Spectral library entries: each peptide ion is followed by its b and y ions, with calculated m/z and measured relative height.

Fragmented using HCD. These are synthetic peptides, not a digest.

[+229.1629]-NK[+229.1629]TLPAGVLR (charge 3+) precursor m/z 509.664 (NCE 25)
#1 m/z 175.119 I 38 = y1
#2 m/z 306.695 I 5 = y6++
#3 m/z 344.213 I 3 = b1
#4 m/z 351.239 I 12 = b2++
#5 m/z 401.763 I 16 = b3++
#6 m/z 458.305 I 100 = b4++
#7 m/z 515.330 I 2 = y5
#8 m/z 542.350 I 6 = b6++
#9 m/z 570.861 I 27 = b7++
#10 m/z 592.390 I 7 = y9++
#11 m/z 612.383 I 55 = y6
#12 m/z 620.395 I 58 = b8++
#13 m/z 676.937 I 47 = b9++
#14 m/z 725.467 I 6 = y7
#15 m/z 826.515 I 6 = y8
#16 m/z 915.603 I 4 = b4

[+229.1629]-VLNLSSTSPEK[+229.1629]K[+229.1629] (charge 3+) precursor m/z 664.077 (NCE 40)
#1 m/z 329.239 I 100 = b1
#2 m/z 367.270 I 20 = y2++
#3 m/z 376.276 I 41 = y1
#4 m/z 431.792 I 3 = y3++
#5 m/z 442.323 I 44 = b2
#6 m/z 480.318 I 49 = y4++
#7 m/z 523.834 I 17 = y5++
#8 m/z 556.366 I 85 = b3
#9 m/z 574.358 I 13 = y6++
#10 m/z 617.874 I 14 = y7++
#11 m/z 661.390 I 22 = y8++
#12 m/z 669.450 I 39 = b4
#13 m/z 717.932 I 11 = y9++
#14 m/z 733.534 I 17 = y2
#15 m/z 756.482 I 24 = b5
#16 m/z 774.953 I 17 = y10++
#17 m/z 807.977 I 5 = b11++
#18 m/z 831.496 I 26 = y11++
#19 m/z 843.514 I 12 = b6
#20 m/z 862.576 I 6 = y3
#21 m/z 944.561 I 14 = b7
#22 m/z 959.629 I 53 = y4
#23 m/z 1031.593 I 15 = b8
#24 m/z 1046.661 I 21 = y5
#25 m/z 1147.709 I 10 = y6
#26 m/z 1234.741 I 14 = y7
#27 m/z 1257.689 I 7 = b10
#28 m/z 1321.773 I 21 = y8
#29 m/z 1434.857 I 4 = y9
#30 m/z 1661.984 I 3 = y11

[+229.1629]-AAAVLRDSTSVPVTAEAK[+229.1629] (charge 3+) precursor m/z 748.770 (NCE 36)
#1 m/z 301.207 I 22 = b1
#2 m/z 372.244 I 11 = b2
#3 m/z 376.276 I 50 = y1
#4 m/z 406.271 I 11 = b6++
#5 m/z 443.282 I 17 = b3
#6 m/z 447.313 I 56 = y2
#7 m/z 463.785 I 22 = b7++
#8 m/z 472.784 I 11 = y7++
#9 m/z 542.350 I 33 = b4
#10 m/z 576.355 I 33 = y3
#11 m/z 601.341 I 39 = b10++
#12 m/z 647.393 I 39 = y4
#13 m/z 650.875 I 33 = b11++
#14 m/z 655.434 I 17 = b5
#15 m/z 699.401 I 17 = b12++
#16 m/z 748.440 I 67 = y5
#17 m/z 748.935 I 56 = b13++
#18 m/z 799.459 I 22 = b14++
#19 m/z 834.978 I 11 = b15++
#20 m/z 847.509 I 17 = y6
#21 m/z 899.499 I 22 = b16++
#22 m/z 901.515 I 6 = y15++
#23 m/z 926.562 I 11 = b7
#24 m/z 935.018 I 11 = b17++
#25 m/z 937.033 I 6 = y16++
#26 m/z 944.561 I 100 = y7
#27 m/z 972.552 I 17 = y17++
#28 m/z 1130.662 I 6 = y9
#29 m/z 1201.674 I 11 = b10
#30 m/z 1300.742 I 22 = b11
#31 m/z 1318.742 I 6 = y11

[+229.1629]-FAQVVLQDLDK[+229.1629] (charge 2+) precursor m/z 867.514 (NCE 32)
#1 m/z 376.276 I 100 = y1
#2 m/z 377.239 I 32 = b1
#3 m/z 448.276 I 26 = b2
#4 m/z 491.303 I 14 = y2
#5 m/z 576.334 I 53 = b3
#6 m/z 604.387 I 46 = y3
#7 m/z 675.403 I 54 = b4
#8 m/z 719.414 I 23 = y4
#9 m/z 774.471 I 51 = b5
#10 m/z 847.472 I 23 = y5
#11 m/z 887.555 I 27 = b6
#12 m/z 960.556 I 38 = y6
#13 m/z 1015.614 I 16 = b7
#14 m/z 1059.625 I 34 = y7
#15 m/z 1130.641 I 33 = b8
#16 m/z 1158.693 I 19 = y8
#17 m/z 1243.725 I 7 = b9
#18 m/z 1286.752 I 12 = y9
#19 m/z 1357.789 I 24 = y10
#20 m/z 1358.752 I 39 = b10

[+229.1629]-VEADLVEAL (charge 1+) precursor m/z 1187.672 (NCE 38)
#1 m/z 329.239 I 19 = b1
#2 m/z 458.281 I 24 = b2
#3 m/z 529.318 I 8 = b3
#4 m/z 644.345 I 100 = b4
#5 m/z 757.429 I 31 = b5
#6 m/z 856.498 I 13 = b6
#7 m/z 985.540 I 9 = b7
#8 m/z 1056.578 I 2 = b8

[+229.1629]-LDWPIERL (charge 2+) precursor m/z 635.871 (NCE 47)
#1 m/z 132.102 I 2 = y1
#2 m/z 288.203 I 16 = y2
#3 m/z 343.254 I 22 = b1
#4 m/z 417.246 I 5 = y3
#5 m/z 458.281 I 100 = b2
#6 m/z 530.330 I 2 = y4
#7 m/z 627.382 I 9 = y5
#8 m/z 644.361 I 41 = b3
#9 m/z 741.413 I 5 = b4
#10 m/z 813.462 I 24 = y6
#11 m/z 854.497 I 2 = b5
#12 m/z 928.489 I 2 = y7

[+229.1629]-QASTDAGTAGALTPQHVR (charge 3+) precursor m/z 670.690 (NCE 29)
#1 m/z 175.119 I 44 = y1
#2 m/z 274.187 I 9 = y2
#3 m/z 318.682 I 23 = y5++
#4 m/z 358.229 I 8 = b1
#5 m/z 369.206 I 12 = y6++
#6 m/z 411.246 I 12 = y3
#7 m/z 429.266 I 8 = b2
#8 m/z 516.298 I 9 = b3
#9 m/z 539.305 I 9 = y4
#10 m/z 636.358 I 100 = y5
#11 m/z 639.849 I 9 = y13++
#12 m/z 732.373 I 50 = b5
#13 m/z 737.405 I 62 = y6
#14 m/z 803.410 I 32 = b6
#15 m/z 850.489 I 62 = y7
#16 m/z 860.431 I 45 = b7
#17 m/z 921.526 I 18 = y8
#18 m/z 961.479 I 18 = b8
#19 m/z 978.548 I 73 = y9
#20 m/z 1032.516 I 14 = b9
#21 m/z 1049.585 I 27 = y10
#22 m/z 1089.537 I 11 = b10
#23 m/z 1160.574 I 18 = b11

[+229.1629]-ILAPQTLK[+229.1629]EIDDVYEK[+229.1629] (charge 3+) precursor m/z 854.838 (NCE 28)
#1 m/z 343.254 I 2 = b1
#2 m/z 376.276 I 1 = y1
#3 m/z 456.338 I 2 = b2
#4 m/z 527.375 I 3 = b3
#5 m/z 726.963 I 1 = b9++
#6 m/z 767.450 I 2 = y4
#7 m/z 783.505 I 1 = b10++
#8 m/z 841.019 I 4 = b11++
#9 m/z 855.490 I 100 = y10++
#10 m/z 882.477 I 2 = y5
#11 m/z 898.532 I 3 = b12++
#12 m/z 1018.569 I 2 = y13++
#13 m/z 1110.630 I 1 = y15++

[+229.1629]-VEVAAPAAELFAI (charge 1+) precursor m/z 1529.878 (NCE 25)
#1 m/z 329.239 I 6 = b1
#2 m/z 458.281 I 13 = b2
#3 m/z 557.350 I 19 = b3
#4 m/z 628.387 I 43 = b4
#5 m/z 699.424 I 100 = b5
#6 m/z 796.477 I 4 = b6
#7 m/z 831.461 I 17 = y8
#8 m/z 867.514 I 16 = b7
#9 m/z 902.498 I 5 = y9
#10 m/z 938.551 I 17 = b8
#11 m/z 973.535 I 1 = y10
#12 m/z 1067.593 I 27 = b9
#13 m/z 1180.677 I 27 = b10
#14 m/z 1327.746 I 20 = b11
#15 m/z 1398.783 I 16 = b12